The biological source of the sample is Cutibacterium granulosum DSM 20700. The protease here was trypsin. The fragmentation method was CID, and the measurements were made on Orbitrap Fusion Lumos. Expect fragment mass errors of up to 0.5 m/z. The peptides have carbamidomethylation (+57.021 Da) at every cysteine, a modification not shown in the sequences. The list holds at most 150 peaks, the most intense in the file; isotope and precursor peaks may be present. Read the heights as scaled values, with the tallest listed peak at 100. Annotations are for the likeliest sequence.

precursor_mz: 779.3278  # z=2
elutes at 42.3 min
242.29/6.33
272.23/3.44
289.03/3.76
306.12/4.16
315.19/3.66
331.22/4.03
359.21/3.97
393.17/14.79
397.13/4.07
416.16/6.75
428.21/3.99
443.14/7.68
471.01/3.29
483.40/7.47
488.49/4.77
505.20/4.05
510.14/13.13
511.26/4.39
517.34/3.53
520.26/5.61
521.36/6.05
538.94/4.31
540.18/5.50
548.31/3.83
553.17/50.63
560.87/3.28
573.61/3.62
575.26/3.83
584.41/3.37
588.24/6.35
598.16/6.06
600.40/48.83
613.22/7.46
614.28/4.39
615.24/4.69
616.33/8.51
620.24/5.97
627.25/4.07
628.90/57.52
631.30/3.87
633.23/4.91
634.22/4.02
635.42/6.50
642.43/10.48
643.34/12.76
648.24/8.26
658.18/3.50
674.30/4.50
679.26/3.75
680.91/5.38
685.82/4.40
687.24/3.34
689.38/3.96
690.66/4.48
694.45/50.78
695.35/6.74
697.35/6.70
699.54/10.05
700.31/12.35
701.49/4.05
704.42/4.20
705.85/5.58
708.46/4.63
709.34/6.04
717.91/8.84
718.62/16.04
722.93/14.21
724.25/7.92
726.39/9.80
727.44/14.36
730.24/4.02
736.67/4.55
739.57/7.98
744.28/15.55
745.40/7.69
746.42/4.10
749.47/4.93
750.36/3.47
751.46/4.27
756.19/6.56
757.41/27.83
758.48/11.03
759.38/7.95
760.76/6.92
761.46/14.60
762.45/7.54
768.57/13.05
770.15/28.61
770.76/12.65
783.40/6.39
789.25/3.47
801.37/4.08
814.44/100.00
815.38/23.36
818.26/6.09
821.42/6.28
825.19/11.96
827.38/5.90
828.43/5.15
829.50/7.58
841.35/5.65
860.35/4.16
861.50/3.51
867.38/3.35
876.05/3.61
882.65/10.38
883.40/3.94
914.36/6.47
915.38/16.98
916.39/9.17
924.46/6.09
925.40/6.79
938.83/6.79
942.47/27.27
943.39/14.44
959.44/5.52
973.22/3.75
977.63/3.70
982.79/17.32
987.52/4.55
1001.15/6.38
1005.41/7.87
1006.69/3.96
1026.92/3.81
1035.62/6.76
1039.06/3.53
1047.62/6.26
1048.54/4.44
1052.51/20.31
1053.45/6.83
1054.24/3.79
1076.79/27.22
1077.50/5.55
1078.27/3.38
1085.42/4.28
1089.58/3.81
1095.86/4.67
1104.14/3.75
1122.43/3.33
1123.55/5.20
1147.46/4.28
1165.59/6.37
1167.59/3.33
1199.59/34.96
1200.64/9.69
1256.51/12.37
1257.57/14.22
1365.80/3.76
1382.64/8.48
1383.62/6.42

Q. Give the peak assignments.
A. 814.44 (y7) | 628.90 (y11 2+) | 694.45 (y12 2+) | 553.17 (y4) | 600.40 (y10 2+) | 1199.59 (y10) | 757.41 (y6) | 942.47 (y8) | 815.38 (y7 isotope) | 744.28 (b7) | 393.17 (y3) | 943.39 (y8 isotope) | 727.44 (b7-NH3) | 722.93 (y13 2+) | 1256.51 (y11) | 700.31 (y5) | 758.48 (y6 isotope) | 726.39 (b7-H2O) | 1200.64 (y10 isotope) | 616.33 (b6) | 1005.41 (b10) | 745.40 (b7 isotope) | 925.40 (y8-NH3) | 783.40 (b8-H2O) | 1165.59 (b11) | 924.46 (y8-H2O) | 987.52 (b10-H2O) | 1085.42 (y9-NH3) | 801.37 (b8) | 701.49 (y5 isotope) | 331.22 (a4) | 359.21 (b4)

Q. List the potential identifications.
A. LGMGPCQGGFCSMR
Probability correct: 99%

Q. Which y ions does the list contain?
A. y3, y4, y5, y6, y7, y8, y10, y11, y12 and y13.

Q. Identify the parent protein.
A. Glycerol-3-phosphate dehydrogenase (L860_14495, A0A9X5LQY4), residues 463 to 476 (other genes whose proteins hold it: 2).

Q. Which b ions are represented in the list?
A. b4, b6, b7, b8, b10 and b11.